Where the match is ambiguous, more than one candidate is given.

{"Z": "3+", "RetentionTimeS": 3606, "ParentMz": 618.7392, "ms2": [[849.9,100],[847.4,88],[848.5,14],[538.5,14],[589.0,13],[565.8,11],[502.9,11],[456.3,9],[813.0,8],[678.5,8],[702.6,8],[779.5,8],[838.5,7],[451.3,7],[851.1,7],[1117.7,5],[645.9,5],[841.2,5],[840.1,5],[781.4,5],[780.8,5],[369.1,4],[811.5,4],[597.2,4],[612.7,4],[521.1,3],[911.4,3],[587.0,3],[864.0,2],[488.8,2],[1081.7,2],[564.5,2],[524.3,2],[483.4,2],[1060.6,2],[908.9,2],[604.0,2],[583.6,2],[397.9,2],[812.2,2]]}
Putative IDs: {"[+304.2071]-K[+304.2071]GPLATGGIK[+304.2071]": 0.99}
Elemental formula: C66[13C]21H151N15[15N]6O21; Calculated monoisotopic mass: 1853.1920 Da; Mass error: +2.0 ppm; Intensity explained: 21%; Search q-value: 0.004; Residues the ladder does not order: P3-L4
Marked peaks:
538.5: b5 2+
589.0: b6 2+
502.9: b4 2+
678.5: y4
702.6: b9 2+
779.5: y5
451.3: y1
1117.7: y9
645.9: b8 2+
564.5: y2
1060.6: y8

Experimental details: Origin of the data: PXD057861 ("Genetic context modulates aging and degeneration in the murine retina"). Sample: Mus musculus. Conditions of this sample: material: retina; mixed conditions: nine mouse strains at 4, 12 and 18 months, both sexes, plus pooled carrier channel. Digestion protease: trypsin. Precursors were fragmented using CID; instrument: Orbitrap Eclipse. Fragment m/z values are accurate only to about 0.5.